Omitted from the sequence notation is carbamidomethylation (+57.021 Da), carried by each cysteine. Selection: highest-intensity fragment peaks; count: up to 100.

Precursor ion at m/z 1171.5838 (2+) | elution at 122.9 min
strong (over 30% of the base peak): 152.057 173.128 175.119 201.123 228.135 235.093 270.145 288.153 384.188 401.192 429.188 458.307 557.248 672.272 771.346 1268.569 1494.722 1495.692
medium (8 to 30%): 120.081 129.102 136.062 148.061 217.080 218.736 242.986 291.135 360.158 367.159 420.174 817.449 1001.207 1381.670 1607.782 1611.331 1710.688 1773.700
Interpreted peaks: 120.081 = F immonium; 148.061 = y1+; 217.080 = y2-H2O+; 235.093 = y2+; 270.145 = int SVT-H2O; 288.153 = int SVT; 401.192 = a4+; 429.188 = b4+; 557.248 = b5+; 672.272 = b6+; 771.346 = b7+; 1268.569 = b11+; 1381.670 = b12+; 1494.722 = b13+
Candidate: SGFHQDVPREDIIINSVTVSE (prob. 90%)
Mods: none
Formula: C101H160N28O36
Mass error: -0.8 ppm
Share of listed intensity explained: 51%
Bond coverage: 9 of 20
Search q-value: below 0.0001
Organism: Proteus mirabilis
Observed mass: 2341.153 Da

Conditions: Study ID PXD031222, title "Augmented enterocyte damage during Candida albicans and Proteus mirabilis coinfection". Species in the dataset: Candida albicans and Proteus mirabilis HI4320. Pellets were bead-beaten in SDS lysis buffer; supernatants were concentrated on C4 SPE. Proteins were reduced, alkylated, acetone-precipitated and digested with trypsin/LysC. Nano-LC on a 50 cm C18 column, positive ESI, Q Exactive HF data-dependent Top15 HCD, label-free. Experimental condition: strain: HI4320; medium: KBM cell culture medium; treatment: none (unconditioned medium); time: 5 h. Digestion enzyme: trypsin. Instrument for these spectra: Q Exactive HF.